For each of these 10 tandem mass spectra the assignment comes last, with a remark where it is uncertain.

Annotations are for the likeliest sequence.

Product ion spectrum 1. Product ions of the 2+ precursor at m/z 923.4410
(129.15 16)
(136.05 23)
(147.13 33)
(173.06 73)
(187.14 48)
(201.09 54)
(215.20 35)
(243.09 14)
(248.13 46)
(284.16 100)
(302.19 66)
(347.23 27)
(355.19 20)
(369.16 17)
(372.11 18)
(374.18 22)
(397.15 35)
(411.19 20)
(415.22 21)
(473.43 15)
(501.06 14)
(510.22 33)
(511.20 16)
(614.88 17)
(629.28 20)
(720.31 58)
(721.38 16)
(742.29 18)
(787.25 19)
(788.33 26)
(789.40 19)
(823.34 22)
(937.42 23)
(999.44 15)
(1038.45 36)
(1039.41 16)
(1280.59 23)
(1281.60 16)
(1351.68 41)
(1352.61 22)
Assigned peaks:
147.13 → y1
248.13 → y2
347.23 → y3
510.22 → y4
720.31 → y6
937.42 → y8
1038.45 → y9
1280.59 → y11
1351.68 → y12
201.09 → b2
129.15 → y1-H2O
284.16 → b3-H3PO4
397.15 → b4-H3PO4
173.06 → a2
823.34 → y7 or y14(2+)
136.05 → Y immonium
721.38 → y6+i
1039.41 → y9+i
1281.60 → y11+i
1352.61 → y12+i
Candidate: SIT(+79.97)IANQTNCPLYVTK
Probability: 80%
Could also be: S(+79.97)ITIANQTNCPLYVTK, 10%; SITIANQT(+79.97)NCPLYVTK, 10%
These differ only in where the modification sits.

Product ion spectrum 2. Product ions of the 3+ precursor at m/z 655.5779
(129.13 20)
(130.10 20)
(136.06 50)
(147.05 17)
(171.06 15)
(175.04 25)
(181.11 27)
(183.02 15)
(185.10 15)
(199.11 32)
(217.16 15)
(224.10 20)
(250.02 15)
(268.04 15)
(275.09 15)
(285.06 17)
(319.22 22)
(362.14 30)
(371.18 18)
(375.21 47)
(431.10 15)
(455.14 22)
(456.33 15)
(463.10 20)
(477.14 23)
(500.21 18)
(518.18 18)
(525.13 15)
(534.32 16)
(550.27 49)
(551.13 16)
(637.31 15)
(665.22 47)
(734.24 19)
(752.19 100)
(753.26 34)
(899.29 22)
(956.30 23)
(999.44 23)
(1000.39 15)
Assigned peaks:
147.05 → y1
275.09 → y3
362.14 → y4
463.10 → y5
550.27 → y6
665.22 → y7
752.19 → y8
899.29 → y9
956.30 → y10
518.18 → y11-H2O(2+)
136.06 → Y immonium
551.13 → y6+i
753.26 → y8+i
Candidate: ESS(+79.97)PTYS(+79.97)PGFSDSTSGAK
Probability: 65%
Could also be: ESS(+79.97)PT(+79.97)YSPGFSDSTSGAK, 10%; ESSPT(+79.97)YS(+79.97)PGFSDSTSGAK, 5%; ES(+79.97)SPTYS(+79.97)PGFSDSTSGAK, 5%; anything else, 15%
These differ only in where the modification sits.

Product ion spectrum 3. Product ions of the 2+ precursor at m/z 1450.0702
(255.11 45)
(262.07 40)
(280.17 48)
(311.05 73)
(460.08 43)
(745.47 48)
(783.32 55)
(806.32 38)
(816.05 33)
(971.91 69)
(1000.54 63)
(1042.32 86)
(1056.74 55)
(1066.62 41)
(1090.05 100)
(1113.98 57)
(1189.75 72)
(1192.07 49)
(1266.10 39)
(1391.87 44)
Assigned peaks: no ion series assigned
Candidate: none found

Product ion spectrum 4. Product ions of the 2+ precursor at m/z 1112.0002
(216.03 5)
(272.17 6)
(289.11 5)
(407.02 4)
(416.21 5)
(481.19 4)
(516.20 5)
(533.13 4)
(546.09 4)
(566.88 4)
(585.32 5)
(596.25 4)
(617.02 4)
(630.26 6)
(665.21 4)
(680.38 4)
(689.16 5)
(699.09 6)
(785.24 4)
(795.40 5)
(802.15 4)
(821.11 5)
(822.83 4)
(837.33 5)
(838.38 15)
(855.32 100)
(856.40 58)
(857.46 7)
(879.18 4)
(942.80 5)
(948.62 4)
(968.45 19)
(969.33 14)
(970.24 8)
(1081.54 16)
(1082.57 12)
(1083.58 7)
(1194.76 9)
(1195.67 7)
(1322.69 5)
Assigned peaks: no ion series assigned
Candidate: not identified

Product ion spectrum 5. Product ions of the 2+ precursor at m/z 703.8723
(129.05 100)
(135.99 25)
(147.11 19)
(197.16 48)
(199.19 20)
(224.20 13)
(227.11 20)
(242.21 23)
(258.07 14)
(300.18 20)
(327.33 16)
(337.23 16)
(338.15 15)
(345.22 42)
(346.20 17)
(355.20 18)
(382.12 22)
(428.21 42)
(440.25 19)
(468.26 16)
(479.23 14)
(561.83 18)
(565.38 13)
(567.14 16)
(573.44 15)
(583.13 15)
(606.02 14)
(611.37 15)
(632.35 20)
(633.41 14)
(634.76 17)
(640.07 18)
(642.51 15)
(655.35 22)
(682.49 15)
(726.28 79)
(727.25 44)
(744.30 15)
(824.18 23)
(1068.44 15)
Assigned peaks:
147.11 → y1
345.22 → y3
727.25 → y6
824.18 → y7
242.21 → b2
355.20 → b3
468.26 → b4
129.05 → y1-H2O
428.21 → y4-H3PO4
726.28 → y7-H3PO4
224.20 → b2-H2O
337.23 → b3-H2O
565.38 → b5-H2O
327.33 → a3
440.25 → a4
583.13 → b5 or y10(2+)
640.07 → y5 or y11(2+)
Candidate: KLLLDPSNT(+79.97)PTK
Probability: 85%
Could also be: KLLLDPS(+79.97)NTPTK, 15%
These differ only in where the modification sits.

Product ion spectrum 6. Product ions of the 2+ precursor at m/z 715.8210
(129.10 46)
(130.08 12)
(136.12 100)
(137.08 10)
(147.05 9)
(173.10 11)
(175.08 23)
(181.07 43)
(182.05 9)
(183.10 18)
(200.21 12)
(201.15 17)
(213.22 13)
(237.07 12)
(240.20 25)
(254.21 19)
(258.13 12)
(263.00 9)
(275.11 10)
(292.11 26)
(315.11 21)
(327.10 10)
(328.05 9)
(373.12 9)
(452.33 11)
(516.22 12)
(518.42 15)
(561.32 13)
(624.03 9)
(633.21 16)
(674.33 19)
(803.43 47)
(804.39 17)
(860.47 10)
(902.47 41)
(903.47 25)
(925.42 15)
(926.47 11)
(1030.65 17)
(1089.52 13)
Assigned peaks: no ion series assigned
Candidate: no reliable match

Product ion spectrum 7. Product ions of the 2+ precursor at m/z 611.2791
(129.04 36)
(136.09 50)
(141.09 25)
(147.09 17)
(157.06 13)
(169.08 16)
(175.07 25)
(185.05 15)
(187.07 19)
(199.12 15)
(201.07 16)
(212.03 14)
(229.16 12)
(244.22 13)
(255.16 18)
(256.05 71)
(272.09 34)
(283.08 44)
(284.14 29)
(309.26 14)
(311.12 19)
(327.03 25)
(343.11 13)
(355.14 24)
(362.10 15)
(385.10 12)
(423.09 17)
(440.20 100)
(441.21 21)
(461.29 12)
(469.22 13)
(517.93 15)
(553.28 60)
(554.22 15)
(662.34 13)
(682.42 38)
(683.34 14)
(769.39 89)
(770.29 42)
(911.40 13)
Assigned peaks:
175.07 → y1
272.09 → y2
343.11 → y3
440.20 → y4
553.28 → y5
682.42 → y6
769.39 → y7
385.10 → y7(2+)
187.07 → b2
157.06 → y1-H2O
255.16 → y2-NH3
423.09 → y4-NH3
469.22 → y9-H3PO4(2+)
169.08 → b2-H2O
256.05 → b3-H3PO4
355.14 → b4-H3PO4
441.21 → y4+i
554.22 → y5+i
683.34 → y6+i
770.29 → y7+i
Candidate: ADS(+79.97)VSELPAPR
Probability: 99%

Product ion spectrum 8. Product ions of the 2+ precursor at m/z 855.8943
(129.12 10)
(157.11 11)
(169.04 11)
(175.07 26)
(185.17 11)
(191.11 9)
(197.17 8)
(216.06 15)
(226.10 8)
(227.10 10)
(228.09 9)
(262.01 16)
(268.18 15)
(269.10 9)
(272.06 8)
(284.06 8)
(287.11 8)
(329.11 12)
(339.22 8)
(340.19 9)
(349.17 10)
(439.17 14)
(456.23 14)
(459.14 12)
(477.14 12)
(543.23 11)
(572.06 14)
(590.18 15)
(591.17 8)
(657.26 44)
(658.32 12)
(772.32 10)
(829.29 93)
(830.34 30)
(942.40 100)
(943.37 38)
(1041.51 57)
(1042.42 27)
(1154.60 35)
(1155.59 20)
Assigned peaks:
175.07 → y1
456.23 → y4
543.23 → y5
657.26 → y6
772.32 → y7
829.29 → y8
942.40 → y9
1041.51 → y10
1154.60 → y11
191.11 → b2
262.01 → b3
157.11 → y1-H2O
439.17 → y4-NH3
459.14 → b5-H3PO4
572.06 → b6-H3PO4
658.32 → y6+i
830.34 → y8+i
943.37 → y9+i
1042.42 → y10+i
1155.59 → y11+i
Candidate: SCAS(+79.97)QLVLGDNSPALR
Probability: 98%

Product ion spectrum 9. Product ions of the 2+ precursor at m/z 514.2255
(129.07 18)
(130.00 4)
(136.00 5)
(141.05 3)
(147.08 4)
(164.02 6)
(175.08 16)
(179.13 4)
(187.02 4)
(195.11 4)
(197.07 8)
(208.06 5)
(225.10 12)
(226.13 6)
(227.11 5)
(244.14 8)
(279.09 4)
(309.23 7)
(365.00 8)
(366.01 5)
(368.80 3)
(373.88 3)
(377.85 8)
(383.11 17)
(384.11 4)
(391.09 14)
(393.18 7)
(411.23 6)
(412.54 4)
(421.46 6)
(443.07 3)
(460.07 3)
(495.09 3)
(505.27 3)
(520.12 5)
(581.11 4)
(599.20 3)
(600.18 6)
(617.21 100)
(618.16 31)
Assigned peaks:
175.08 → y1
391.09 → y3
617.21 → y5
187.02 → b2
244.14 → b3
383.11 → a4
618.16 → y5+i
Candidate: GEGS(+79.97)LLSER
Probability: 90%

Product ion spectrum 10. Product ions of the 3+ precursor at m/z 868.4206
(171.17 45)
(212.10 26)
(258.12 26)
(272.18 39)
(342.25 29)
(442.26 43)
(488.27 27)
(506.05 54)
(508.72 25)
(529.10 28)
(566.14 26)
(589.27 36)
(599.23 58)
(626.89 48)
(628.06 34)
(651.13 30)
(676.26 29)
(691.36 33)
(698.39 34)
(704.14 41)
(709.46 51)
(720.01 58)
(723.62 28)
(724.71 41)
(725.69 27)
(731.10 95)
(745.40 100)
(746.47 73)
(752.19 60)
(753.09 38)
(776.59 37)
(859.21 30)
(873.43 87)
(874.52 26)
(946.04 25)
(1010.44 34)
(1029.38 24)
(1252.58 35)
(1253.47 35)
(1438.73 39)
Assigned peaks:
272.18 → y2
442.26 → y4
589.27 → y5
745.40 → y7
873.43 → y8
1010.44 → y9
1252.58 → y12
626.89 → y12(2+)
1438.73 → y14
720.01 → y14(2+)
776.59 → y15(2+)
676.26 → b12(2+) or y13(2+)
874.52 → y8+i
1253.47 → y12+i
Candidate: CPT(+79.97)PPMMTLISVGGQHQGVFGLPR
Probability: 85%
Could also be: CPTPPMMT(+79.97)LISVGGQHQGVFGLPR, 5%
These differ only in where the modification sits.

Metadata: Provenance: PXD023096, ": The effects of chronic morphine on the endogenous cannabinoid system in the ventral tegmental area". Taxon: Rattus norvegicus. Recorded on Orbitrap Fusion Lumos. The fragment scans are low resolution (about ±0.5 m/z).